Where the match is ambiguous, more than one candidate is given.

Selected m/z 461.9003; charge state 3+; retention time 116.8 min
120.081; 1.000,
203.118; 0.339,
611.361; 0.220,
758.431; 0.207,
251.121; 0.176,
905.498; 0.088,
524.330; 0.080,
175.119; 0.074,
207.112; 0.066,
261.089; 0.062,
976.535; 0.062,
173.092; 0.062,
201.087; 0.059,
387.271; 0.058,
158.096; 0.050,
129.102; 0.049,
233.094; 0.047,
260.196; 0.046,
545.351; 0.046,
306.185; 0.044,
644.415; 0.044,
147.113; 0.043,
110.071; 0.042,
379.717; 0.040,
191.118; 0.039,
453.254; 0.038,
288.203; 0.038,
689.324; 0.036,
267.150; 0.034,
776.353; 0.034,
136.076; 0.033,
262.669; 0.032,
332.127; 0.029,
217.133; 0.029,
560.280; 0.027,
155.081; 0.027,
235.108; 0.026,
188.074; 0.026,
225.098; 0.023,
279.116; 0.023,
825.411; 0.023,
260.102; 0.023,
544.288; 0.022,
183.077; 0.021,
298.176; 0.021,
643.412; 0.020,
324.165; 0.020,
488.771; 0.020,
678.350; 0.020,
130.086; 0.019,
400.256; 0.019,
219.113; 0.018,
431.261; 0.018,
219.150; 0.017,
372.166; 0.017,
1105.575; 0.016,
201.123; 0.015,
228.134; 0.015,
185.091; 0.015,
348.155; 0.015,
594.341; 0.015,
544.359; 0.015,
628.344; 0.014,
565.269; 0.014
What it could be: {"FMEAFFSHVLR": "secure"}
Theoretical neutral mass: 1382.6805 Da; Precursor error: -1.1 ppm; Matched intensity: 71%; Protein: Leucine-rich repeat-containing protein 41 (Lrrc41, Q8K1C9); Residues: 128-138; Protein's organism: Mus musculus; Neutral mass: 1382.679 Da; Order not fixed by the main ion series: F1-M2
Labelled peaks:
110.071 → H immonium
120.081 → F immonium
173.092 → EA-CO internal
175.119 → y1
183.077 → EA-H2O internal
191.118 → AF-CO internal
201.087 → EA internal
207.112 → FS-CO internal
219.113 → AF internal
225.098 → SH internal
233.094 → ME-CO internal
235.108 → FS internal
251.121 → a2
261.089 → ME internal
262.669 → y4^2
279.116 → b2
288.203 → y2
306.185 → y5^2
324.165 → SHV internal
332.127 → MEA internal
348.155 → EAF internal
372.166 → FSH internal
379.717 → y6^2
387.271 → y3
453.254 → y7^2
488.771 → y8^2
524.330 → y4
544.288 → y9-H2O^2
594.341 → y5-NH3
611.361 → y5
758.431 → y6
905.498 → y7
976.535 → y8
1105.575 → y9

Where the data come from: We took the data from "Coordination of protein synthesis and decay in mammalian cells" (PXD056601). Organism of origin: Mus musculus. The enzyme used for digestion was trypsin. For these measurements the instrument was Orbitrap Exploris 480 and fragmentation was done by HCD.